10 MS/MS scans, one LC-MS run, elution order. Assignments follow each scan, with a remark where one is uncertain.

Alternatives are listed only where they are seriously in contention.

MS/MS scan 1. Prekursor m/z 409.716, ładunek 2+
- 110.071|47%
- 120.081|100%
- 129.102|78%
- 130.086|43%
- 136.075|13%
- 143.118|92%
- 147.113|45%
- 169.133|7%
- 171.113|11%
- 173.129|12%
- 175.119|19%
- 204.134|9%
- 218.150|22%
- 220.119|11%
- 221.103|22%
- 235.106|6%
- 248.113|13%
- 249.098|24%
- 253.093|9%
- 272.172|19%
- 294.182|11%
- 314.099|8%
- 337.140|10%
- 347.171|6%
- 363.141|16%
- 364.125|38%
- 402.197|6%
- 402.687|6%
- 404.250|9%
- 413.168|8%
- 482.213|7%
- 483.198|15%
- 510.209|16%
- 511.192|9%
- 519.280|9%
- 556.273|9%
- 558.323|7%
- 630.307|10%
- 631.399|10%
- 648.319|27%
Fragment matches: 129.102 [y1-H2O]; 130.086 [y1-NH3]; 143.118 [a2]; 147.113 [y1]; 171.113 [b2]; 218.150 [y2]; 404.250 [y4]; 519.280 [y5]; 630.307 [y6-H2O]; 648.319 [y6]
Putative IDs:
* GLEDSVAK (confidence 0.99)

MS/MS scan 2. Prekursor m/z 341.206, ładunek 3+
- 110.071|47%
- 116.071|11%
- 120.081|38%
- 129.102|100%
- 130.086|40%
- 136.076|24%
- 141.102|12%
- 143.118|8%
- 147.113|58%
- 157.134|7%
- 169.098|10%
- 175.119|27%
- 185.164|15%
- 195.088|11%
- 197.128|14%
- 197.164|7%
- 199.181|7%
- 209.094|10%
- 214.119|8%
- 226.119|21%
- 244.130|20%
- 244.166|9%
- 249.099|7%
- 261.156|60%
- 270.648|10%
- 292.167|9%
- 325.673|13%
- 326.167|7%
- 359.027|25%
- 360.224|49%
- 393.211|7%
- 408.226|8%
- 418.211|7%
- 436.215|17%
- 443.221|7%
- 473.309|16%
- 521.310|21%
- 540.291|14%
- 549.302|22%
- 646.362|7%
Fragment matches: 129.102 [y1-H2O]; 130.086 [y1-NH3]; 136.076 [Y immonium]; 147.113 [y1]; 244.130 [y2-NH3]; 261.156 [y2]; 292.167 [b2]; 360.224 [y3]; 408.226 [a4]; 418.211 [b4-H2O]; 436.215 [b4]; 473.309 [y4]; 521.310 [a5]; 549.302 [b5]
Putative IDs:
* KYSGLIVNK (confidence 0.99)

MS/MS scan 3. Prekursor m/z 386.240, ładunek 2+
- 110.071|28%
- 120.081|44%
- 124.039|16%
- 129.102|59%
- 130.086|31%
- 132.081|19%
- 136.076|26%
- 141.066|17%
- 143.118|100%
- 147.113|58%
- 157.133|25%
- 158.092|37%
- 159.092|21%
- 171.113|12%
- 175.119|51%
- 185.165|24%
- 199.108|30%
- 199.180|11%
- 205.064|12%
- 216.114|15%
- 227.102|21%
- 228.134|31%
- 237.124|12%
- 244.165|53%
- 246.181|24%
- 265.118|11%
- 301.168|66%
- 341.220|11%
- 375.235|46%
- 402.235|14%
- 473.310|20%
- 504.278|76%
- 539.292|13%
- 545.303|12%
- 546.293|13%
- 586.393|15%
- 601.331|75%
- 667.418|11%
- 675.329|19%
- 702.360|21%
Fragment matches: 129.102 [y1-H2O]; 130.086 [y1-NH3]; 147.113 [y1]; 158.092 [a2]; 246.181 [y2]; 473.310 [y4]; 586.393 [y5]
Putative IDs:
* NALNIVK (confidence 0.99)

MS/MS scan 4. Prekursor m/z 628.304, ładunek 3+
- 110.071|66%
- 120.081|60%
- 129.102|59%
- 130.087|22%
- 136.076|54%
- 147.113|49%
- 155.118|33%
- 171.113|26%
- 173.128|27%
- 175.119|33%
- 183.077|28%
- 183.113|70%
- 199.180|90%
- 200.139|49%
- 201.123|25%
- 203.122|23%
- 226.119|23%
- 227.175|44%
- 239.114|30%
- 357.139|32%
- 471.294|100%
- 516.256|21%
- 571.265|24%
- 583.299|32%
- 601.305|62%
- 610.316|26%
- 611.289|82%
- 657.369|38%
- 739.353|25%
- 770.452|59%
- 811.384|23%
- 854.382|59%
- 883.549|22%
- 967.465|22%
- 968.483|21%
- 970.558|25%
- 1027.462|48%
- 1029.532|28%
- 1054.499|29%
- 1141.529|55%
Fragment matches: 120.081 [F immonium]; 129.102 [y1-H2O]; 130.087 [y1-NH3]; 147.113 [y1]; 200.139 [a2]; 571.265 [y9++]; 610.316 [y4]; 739.353 [y5]; 854.382 [y6]; 967.465 [y7]; 1054.499 [y8]; 1141.529 [y9]
Putative IDs:
* QVQGSEISSIDEFC(+57.02)RK (confidence 0.90)

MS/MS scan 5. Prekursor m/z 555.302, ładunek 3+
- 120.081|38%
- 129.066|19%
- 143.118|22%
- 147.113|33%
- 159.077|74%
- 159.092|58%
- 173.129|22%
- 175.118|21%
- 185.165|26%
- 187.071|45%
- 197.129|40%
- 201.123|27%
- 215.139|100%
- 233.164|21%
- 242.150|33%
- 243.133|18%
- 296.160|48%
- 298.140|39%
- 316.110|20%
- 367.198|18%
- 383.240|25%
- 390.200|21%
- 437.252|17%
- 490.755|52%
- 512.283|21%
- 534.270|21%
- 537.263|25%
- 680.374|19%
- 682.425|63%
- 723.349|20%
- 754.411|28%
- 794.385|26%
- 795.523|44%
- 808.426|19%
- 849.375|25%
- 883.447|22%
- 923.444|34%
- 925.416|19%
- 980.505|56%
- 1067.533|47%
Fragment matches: 147.113 [y1]; 215.139 [a2]; 242.150 [int(AAV)]; 243.133 [b2]; 296.160 [b3-H2O]; 367.198 [b4-H2O]; 490.755 [y8++]; 512.283 [y4]; 534.270 [y9++]; 754.411 [y6]; 883.447 [y7]; 980.505 [y8]; 1067.533 [y9]
Putative IDs:
* EIAAVISPELEHLDK (confidence 0.99)

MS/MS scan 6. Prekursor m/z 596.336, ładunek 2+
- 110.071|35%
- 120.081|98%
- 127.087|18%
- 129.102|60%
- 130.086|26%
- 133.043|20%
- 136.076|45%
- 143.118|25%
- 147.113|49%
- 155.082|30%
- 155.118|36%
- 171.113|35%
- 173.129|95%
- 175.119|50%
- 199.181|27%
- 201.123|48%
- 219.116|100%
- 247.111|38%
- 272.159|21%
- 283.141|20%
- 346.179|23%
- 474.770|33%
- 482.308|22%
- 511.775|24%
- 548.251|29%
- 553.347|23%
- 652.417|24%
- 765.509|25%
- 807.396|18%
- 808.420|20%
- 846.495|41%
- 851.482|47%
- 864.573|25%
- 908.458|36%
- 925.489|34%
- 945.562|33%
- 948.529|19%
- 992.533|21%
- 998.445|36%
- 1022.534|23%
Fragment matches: 129.102 [y1-H2O]; 130.086 [y1-NH3]; 147.113 [y1]; 219.116 [a2]; 247.111 [b2]; 272.159 [int(SAI)]; 346.179 [b3]; 846.495 [y8]; 945.562 [y9]
Putative IDs:
* M(+15.99)VVSAIVDTLK (confidence 0.90)

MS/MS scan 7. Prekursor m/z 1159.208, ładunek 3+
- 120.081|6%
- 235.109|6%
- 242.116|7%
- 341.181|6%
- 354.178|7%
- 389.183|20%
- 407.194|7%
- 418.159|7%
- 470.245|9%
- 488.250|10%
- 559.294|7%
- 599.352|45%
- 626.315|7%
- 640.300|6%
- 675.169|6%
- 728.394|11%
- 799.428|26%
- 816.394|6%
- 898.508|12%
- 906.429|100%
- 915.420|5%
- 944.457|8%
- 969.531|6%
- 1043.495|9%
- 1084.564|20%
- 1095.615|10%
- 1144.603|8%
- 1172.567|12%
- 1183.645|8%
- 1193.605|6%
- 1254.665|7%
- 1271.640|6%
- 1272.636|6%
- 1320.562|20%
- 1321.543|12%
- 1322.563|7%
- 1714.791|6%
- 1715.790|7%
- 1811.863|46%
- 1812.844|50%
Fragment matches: 354.178 [int(PANA)]; 418.159 [b5]; 599.352 [y6]; 626.315 [int(PGTELQ)]; 728.394 [y7]; 799.428 [y8]; 898.508 [y9]; 915.420 [b10]; 969.531 [y10]; 1084.564 [y11]; 1183.645 [y12]; 1254.665 [y13]
Putative IDs:
* GGSSEPGTELQTTEQQAGASASM(+15.99)AVDAVAEPANAVK (confidence 0.90)
Apparently also in the isolation window: FSATVPPC(+57.02)WVEVQQEQQQR, charge 2, m/z 1159.05; its peaks: 235.109 [b2]; 407.194 [b4]; 559.294 [y4]; 816.394 [y6]; 944.457 [y7]; 1172.567 [y9]; 1271.640 [y10]; 1714.791 [y13]; 1811.863 [y14]

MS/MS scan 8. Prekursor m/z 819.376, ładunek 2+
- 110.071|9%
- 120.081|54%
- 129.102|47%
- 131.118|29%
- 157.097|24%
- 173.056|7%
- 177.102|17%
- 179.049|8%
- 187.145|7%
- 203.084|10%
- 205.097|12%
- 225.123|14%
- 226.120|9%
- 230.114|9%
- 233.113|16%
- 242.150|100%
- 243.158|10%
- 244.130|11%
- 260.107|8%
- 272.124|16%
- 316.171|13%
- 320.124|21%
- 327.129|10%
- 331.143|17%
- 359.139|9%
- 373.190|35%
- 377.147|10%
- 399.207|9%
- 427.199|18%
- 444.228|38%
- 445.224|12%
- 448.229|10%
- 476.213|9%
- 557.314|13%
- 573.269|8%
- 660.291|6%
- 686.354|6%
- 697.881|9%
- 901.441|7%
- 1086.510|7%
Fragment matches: 120.081 [F immonium]; 129.102 [int(GV-CO)]; 157.097 [int(GV)]; 173.056 [int(DG)]; 177.102 [int(GF-CO)]; 203.084 [int(MA)]; 205.097 [int(GF)]; 225.123 [b2-NH3]; 230.114 [int(TQ)]; 233.113 [y2]; 242.150 [b2]; 260.107 [int(QM)]; 272.124 [y3-H2O]; 316.171 [int(MAI)]; 320.124 [int(GFD)]; 331.143 [int(QMA)]; 373.190 [b3]; 377.147 [int(GFDG)]; 427.199 [b4-NH3]; 444.228 [b4]; 557.314 [b5]; 686.354 [b6]; 901.441 [b8]
Putative IDs:
* LQMAIENTQGFDGVD (confidence 0.99)

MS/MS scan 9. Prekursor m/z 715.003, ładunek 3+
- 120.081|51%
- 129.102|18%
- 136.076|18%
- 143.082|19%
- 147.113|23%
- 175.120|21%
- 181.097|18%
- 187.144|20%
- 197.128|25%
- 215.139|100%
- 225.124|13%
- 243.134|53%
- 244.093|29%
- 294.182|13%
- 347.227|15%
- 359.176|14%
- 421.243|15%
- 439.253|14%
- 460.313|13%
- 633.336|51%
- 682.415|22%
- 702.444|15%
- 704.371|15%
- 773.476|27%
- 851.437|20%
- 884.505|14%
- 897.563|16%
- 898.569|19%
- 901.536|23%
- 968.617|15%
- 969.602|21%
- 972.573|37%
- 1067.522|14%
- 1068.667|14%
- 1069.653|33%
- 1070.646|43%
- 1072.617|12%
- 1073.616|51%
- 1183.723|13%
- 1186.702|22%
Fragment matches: 120.081 [F immonium]; 129.102 [y1-H2O]; 143.082 [b2]; 147.113 [y1]; 633.336 [y5]; 704.371 [y6]; 851.437 [y7]; 1067.522 [y9]
Putative IDs:
* AAAC(+57.02)TTLGQMATDFAPNFQK (confidence 0.90)

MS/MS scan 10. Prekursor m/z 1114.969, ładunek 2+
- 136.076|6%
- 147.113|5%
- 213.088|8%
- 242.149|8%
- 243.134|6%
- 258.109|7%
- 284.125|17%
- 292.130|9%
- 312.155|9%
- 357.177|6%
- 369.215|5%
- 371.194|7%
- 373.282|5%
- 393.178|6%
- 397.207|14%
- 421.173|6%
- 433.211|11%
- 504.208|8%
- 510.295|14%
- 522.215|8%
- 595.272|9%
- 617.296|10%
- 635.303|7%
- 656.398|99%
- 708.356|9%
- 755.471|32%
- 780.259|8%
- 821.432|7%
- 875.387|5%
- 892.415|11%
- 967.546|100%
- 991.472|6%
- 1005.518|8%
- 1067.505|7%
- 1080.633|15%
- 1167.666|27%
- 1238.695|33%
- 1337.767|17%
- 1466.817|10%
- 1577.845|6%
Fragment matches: 595.272 [b11-H2O++]; 780.259 [y6]
Putative IDs:
* (-17.03)-QM(+15.99)SVPGIFNPHEIPEEMC(+57.02)D (confidence 0.50)
* GTWEELC(+57.02)NSC(+57.02)EMENEVLK as its M+1 isotope (confidence 0.10)
* (-17.03)-QMSVPGIFNPHEIPEEM(+15.99)C(+57.02)D (confidence 0.05)
Apparently also in the isolation window: GAIETYQEVASLPDVPADLLK, charge 2, m/z 1115.08; its peaks: 147.113 [y1]; 242.149 [b3]; 371.194 [b4]; 373.282 [y3]; 635.303 [b6]; 656.398 [y6]; 755.471 [y7]; 967.546 [y9]; 991.472 [b9]; 1080.633 [y10]; 1167.666 [y11]; 1238.695 [y12]; 1337.767 [y13]; 1466.817 [y14]

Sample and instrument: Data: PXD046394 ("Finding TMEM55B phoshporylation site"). Taxonomy: Homo sapiens. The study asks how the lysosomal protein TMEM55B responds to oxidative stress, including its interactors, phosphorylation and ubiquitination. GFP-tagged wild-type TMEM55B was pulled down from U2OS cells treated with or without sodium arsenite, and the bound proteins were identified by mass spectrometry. Recorded for this sample: strain: U2OS; material: cells; genotype: TMEM55B wild type-GFP expression (adenovirus); extract: GFP pull-down, gel band, chymotrypsin digest. Measured on Orbitrap Fusion Lumos (HCD).